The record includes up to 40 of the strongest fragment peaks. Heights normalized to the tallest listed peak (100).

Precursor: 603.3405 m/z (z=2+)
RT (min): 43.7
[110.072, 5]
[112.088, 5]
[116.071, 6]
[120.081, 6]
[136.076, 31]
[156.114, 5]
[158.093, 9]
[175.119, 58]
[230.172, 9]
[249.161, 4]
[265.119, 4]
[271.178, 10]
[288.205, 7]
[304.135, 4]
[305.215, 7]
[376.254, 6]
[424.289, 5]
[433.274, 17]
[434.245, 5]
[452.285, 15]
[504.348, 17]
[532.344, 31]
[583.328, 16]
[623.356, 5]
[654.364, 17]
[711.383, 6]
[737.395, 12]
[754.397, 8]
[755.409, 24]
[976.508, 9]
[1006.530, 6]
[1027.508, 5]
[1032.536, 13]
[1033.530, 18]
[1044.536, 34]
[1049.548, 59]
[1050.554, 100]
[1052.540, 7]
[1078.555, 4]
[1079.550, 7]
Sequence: [+304.2071]-FMATYLR (99%)
PTMs: a TMTpro tag on the N-terminus | Formula: C50[13C]7H89N11[15N]2O13S | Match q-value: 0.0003 | Precursor neutral mass: 1204.666 Da | Residues the ladder does not order: none
Labelled peaks:
  175.119 y1
  136.076 immonium Y
  755.409 b4
  654.364 b3
  583.328 b2
  452.285 b1
  737.395 b4-H2O
  271.178 y2-NH3
  158.093 y1-NH3
  754.397 y6
  288.205 y2
  305.215 intact tag
  120.081 immonium F
  424.289 a1
  623.356 y5
  112.088 immonium R-NH3
  434.245 y3-NH3
  304.135 MAT internal

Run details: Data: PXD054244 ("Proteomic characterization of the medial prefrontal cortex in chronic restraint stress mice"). The sample material stems from Mus musculus. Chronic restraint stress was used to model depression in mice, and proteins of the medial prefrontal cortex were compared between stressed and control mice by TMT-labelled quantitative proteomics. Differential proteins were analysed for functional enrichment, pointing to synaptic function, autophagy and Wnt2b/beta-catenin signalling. Experimental condition: material: medial prefrontal cortex. Proteolysis: trypsin. Run on Orbitrap Fusion Lumos.